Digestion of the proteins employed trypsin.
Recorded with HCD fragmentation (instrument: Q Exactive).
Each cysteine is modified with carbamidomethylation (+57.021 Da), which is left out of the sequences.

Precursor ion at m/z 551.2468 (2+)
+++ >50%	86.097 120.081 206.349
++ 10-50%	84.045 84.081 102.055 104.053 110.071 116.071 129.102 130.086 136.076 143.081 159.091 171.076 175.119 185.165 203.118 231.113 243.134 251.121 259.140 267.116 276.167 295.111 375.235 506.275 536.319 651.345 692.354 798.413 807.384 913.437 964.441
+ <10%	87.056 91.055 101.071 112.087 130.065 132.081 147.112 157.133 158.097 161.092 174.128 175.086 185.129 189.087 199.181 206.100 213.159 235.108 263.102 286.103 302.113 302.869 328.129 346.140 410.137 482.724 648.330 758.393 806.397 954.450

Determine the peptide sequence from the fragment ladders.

Neutral mass 1100.479 Da (precursor m/z 551.2468, 2+).

y ions: C-terminus first, starting mass water plus a proton (19.018):
y1 175.119: +156.101 = R
y2 276.167: +101.048 = T
y3 375.235: +99.068 = V
y4 506.275: +131.040 = M
y5 692.354: +186.079 = W
y6 807.384: +115.030 = a mass that would fit D
y7 954.450: +147.066 = F
What remains between the final y ion and the whole peptide (MH+)? 147.04 = M(+15.99)

b ladder from the N-terminus, baseline proton = 1.007:
b2 295.111: +294.104 = a gap that may be F + M(+15.99), or M + Y (this step gives no order)
b3 410.137: +115.026 = a mass that would fit D

From these steps alone: M(+15.99)F[115.026]WMVTR.

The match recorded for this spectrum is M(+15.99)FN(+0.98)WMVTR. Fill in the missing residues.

The gap of 115.026 is N(+0.98), calculated 115.027.
Whole peptide: calculated 1100.478 Da, measured 1100.479.

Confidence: high, 99%
Fragment assignments: y1 (175.119), y2 (276.167), y3 (375.235), y4 (506.275), y5 (692.354), y6 (807.384), y7 (954.450), b2 (295.111), b3 (410.137), y2-17 (259.140), b2-64 (231.113), b3-64 (346.140), a2 (267.116), M immonium (104.053), R-17 immonium (112.087), F immonium (120.081), W immonium (159.091)